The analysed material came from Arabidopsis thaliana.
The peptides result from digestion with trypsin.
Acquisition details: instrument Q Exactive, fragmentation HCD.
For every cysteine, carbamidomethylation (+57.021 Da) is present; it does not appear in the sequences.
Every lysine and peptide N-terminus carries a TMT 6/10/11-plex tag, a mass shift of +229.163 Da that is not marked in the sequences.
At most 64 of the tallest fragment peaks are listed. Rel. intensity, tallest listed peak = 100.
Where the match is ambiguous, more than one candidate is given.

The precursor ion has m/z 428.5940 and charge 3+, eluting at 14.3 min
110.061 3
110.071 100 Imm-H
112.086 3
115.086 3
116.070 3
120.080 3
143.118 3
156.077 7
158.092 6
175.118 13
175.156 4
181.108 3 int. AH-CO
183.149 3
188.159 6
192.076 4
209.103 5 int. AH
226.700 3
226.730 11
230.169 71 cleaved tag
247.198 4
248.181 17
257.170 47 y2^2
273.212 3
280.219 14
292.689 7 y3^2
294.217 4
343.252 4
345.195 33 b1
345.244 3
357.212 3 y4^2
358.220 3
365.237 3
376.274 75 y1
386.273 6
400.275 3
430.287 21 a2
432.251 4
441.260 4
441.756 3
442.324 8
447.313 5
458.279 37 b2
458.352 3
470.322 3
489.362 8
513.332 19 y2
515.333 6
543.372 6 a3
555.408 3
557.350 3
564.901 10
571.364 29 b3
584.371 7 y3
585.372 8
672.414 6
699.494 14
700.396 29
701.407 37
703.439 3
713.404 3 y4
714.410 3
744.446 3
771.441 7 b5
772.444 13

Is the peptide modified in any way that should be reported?
None.

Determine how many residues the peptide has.
7 amino acid residues.

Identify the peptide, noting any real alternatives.
DILEAHK, probability 0.99

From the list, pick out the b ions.
b1, b2, b3 and b5.

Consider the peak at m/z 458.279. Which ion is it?
The ion b2 accounts for m/z 458.279: the first 2 residues (DI), charge 1+.

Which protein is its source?
Photosystem I P700 chlorophyll a apoprotein A1 (psaA, P56766), residues 321 to 327; number of other genes with the same peptide: 1.

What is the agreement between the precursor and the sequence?
Referenced to the computed m/z of 428.5956, the error is -3.8 ppm.